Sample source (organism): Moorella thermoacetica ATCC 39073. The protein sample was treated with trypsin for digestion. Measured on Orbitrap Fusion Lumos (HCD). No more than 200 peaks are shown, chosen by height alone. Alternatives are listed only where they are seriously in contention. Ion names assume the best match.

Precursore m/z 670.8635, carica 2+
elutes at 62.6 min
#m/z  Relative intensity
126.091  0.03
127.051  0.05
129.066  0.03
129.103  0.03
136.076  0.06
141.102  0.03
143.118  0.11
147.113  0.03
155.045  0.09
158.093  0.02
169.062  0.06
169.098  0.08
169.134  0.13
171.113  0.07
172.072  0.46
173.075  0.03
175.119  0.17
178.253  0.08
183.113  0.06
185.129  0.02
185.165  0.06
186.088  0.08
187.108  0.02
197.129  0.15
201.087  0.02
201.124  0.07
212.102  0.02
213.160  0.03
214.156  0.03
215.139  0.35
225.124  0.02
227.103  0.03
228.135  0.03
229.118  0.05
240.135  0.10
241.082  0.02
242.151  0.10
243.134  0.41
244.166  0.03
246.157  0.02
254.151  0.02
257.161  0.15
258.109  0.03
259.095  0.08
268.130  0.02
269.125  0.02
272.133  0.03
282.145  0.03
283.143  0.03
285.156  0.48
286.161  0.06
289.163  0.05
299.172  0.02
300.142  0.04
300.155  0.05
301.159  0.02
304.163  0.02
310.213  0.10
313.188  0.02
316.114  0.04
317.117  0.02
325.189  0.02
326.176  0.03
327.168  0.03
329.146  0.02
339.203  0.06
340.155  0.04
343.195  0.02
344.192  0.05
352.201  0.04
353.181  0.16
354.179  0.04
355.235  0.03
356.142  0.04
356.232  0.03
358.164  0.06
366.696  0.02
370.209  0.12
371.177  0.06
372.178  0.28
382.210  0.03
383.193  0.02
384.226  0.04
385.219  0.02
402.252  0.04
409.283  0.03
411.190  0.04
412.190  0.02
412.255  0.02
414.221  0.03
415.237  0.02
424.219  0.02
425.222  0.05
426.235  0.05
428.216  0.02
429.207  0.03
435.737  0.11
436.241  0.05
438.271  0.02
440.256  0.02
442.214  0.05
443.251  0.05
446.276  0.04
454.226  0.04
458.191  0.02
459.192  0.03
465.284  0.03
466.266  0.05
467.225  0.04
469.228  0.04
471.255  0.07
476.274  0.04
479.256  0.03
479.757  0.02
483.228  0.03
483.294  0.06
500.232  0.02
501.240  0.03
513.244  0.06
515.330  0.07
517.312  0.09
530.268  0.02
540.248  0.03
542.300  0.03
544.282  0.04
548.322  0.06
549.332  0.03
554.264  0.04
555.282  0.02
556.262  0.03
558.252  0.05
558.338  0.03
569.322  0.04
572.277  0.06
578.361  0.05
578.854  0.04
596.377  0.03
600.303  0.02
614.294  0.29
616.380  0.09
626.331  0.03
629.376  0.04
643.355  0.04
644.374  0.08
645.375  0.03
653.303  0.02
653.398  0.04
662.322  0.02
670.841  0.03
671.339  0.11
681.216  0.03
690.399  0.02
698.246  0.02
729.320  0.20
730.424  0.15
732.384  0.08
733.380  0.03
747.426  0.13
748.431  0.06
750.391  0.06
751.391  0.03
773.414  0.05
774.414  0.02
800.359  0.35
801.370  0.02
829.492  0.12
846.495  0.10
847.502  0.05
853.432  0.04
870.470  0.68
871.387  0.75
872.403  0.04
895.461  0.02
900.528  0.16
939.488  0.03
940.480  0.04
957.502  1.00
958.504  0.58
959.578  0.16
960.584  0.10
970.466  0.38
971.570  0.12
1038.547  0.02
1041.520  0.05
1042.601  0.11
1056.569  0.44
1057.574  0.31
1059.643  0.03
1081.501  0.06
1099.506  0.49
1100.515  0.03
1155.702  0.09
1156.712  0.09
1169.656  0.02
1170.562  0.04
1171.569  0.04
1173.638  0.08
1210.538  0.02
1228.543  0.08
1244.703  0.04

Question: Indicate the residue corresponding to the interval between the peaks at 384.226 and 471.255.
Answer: That is a gap of 87.029, so it matches serine (S) (residue mass 87.032).

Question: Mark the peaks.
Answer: b2-NH3 at 155.045 | y1-NH3 at 158.093 | b2 at 172.072 | b2+i at 173.075 | y1 at 175.119 | a3 at 257.161 | b3-NH3 at 268.130 | y2-NH3 at 272.133 | b3 at 285.156 | b3+i at 286.161 | y2 at 289.163 | a4 at 356.232 | b4 at 384.226 | y3-NH3 at 385.219 | y7^2 at 435.737 | y7^2+i at 436.241 | b5-NH3 at 454.226 | internal PEEI at 469.228 | b5 at 471.255 | y8^2 at 479.256 | y8^2+i at 479.757 | y4 at 515.330 | y5 at 644.374 | y5+i at 645.375 | y6 at 773.414 | y6+i at 774.414 | y7 at 870.470 | b9 at 939.488 | y8-NH3 at 940.480 | y8 at 957.502 | y8+i at 958.504 | y9 at 1056.569 | y9+i at 1057.574 | y10 at 1169.656

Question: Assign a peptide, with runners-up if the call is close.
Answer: GNIVSPEEIINR
Est. probability: 99%
Alternative assignments: none found
Likely also present: LEEVAADFYER (2+, m/z 671.32): b2 at 243.134 | y2 at 304.163 | b3 at 372.178 | y3 at 467.225 | y4 at 614.294 | y5 at 729.320 | y6 at 800.359 | y8 at 970.466 | y9 at 1099.506 | y10 at 1228.543